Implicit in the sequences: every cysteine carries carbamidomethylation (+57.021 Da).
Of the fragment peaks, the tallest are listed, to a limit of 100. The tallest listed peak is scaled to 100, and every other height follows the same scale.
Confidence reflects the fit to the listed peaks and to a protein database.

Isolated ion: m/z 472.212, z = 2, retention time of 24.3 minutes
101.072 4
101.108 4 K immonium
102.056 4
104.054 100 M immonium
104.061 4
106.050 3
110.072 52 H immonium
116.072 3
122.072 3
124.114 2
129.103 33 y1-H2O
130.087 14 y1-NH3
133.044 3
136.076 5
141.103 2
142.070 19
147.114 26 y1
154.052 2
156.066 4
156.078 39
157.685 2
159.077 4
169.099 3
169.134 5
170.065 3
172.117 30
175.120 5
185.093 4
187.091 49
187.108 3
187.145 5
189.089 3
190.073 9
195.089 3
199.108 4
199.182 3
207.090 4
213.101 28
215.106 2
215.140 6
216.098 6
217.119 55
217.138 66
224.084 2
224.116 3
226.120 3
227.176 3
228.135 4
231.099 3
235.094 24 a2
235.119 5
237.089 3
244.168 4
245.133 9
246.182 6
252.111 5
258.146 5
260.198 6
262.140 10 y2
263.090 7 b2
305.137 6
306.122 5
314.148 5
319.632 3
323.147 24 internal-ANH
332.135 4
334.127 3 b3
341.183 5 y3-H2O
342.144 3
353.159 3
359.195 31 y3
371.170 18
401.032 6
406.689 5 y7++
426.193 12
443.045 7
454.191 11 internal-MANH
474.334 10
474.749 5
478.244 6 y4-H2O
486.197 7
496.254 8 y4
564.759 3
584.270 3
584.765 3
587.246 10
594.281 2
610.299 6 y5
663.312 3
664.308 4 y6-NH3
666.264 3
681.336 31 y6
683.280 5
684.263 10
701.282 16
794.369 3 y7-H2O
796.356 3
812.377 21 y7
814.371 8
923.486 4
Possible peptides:
1. MMANHPDK (confidence 0.99)
Mods: none
Formula: C38H62N12O12S2
Intensity explained: 40%
Bond coverage: 7 of 7
Protein: Mitochondrial import inner membrane translocase subunit TIM14 (PAM18, Q59SI2)
Organism: Candida albicans
Stretches of unproven order: none

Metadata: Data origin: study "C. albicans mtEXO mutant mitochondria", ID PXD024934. Sample: Candida albicans. The sample: material: isolated mitochondria; extract: FASP trypsin digest. The sample was digested using trypsin. Instrument: LTQ Orbitrap Elite, HCD.